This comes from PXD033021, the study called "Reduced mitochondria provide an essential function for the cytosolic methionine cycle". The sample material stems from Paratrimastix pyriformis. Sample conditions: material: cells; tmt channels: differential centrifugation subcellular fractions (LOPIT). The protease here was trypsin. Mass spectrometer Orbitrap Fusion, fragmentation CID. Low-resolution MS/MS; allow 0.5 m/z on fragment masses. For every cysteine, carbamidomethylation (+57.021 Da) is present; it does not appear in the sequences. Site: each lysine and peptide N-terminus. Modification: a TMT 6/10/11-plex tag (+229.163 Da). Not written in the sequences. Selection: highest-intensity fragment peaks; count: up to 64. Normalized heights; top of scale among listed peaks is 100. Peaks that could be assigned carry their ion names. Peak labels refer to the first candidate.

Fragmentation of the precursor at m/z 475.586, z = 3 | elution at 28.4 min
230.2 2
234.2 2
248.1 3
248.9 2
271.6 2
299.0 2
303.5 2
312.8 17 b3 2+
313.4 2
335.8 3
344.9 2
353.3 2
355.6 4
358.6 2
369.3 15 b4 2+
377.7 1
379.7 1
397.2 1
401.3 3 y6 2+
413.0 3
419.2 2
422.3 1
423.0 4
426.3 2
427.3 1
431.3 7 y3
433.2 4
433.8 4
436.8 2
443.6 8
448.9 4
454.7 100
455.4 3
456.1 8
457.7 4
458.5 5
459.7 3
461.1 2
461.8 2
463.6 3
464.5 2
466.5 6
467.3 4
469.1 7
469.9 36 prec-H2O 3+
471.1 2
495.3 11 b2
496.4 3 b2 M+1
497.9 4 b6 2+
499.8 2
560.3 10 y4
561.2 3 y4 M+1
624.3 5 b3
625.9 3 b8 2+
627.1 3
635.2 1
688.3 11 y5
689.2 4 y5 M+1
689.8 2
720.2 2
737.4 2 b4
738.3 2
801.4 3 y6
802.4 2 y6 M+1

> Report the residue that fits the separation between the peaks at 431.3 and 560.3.
The observed gap, 129.0, agrees with the residue mass of glutamate (E), 129.0.

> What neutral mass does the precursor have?
From (m/z − 1.00728) × 3 we get 1423.736 Da.

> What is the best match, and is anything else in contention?
- QHELQEQQR (99%)